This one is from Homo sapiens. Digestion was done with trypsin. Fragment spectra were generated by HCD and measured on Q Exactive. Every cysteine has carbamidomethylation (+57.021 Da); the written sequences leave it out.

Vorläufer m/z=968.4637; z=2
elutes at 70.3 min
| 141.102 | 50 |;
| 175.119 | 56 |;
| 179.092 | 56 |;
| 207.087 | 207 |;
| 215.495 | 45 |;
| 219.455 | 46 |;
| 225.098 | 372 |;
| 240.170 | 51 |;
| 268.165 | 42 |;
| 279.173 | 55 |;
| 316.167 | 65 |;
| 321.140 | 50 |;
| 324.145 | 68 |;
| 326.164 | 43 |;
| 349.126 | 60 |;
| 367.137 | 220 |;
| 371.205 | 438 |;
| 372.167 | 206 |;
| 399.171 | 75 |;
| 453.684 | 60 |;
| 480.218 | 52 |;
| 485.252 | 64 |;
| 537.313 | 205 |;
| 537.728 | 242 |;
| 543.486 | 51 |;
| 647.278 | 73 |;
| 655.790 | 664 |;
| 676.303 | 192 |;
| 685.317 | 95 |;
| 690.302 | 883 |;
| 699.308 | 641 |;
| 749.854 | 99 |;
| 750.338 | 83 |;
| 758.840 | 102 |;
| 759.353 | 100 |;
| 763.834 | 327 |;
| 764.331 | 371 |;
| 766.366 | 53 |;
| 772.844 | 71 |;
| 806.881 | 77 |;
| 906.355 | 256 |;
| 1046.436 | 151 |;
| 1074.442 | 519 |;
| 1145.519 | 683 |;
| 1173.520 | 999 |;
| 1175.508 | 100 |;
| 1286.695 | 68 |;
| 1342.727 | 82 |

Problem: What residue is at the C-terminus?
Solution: L/I (leucine or isoleucine).

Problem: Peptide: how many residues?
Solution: It contains 16 residues.

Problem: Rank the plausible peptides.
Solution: RVDQCSCPAVHSFIFI
Posterior probability: 99%
Not ruled out: none in contention

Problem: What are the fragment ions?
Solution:
- internal-HS-H2O, 207.09
- internal-HS, 225.10
- internal-PAV, 268.17
- y2+, 279.17
- b3+, 371.21
- internal-HSF, 372.17
- internal-HSFI, 485.25
- b9++, 537.73
- b11-NH3++, 647.28
- b11++, 655.79
- b12-H2O++, 690.30
- b12++, 699.31
- b13-H2O++, 763.83
- b13-NH3++, 764.33
- b13++, 772.84
- b7+, 906.36
- b9+, 1074.44
- a10+, 1145.52
- b10+, 1173.52

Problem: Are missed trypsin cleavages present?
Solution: The sequence shows 1: after R1.

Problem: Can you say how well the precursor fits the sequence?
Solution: By calculation the m/z is 968.4638, which means an error of -0.1 ppm.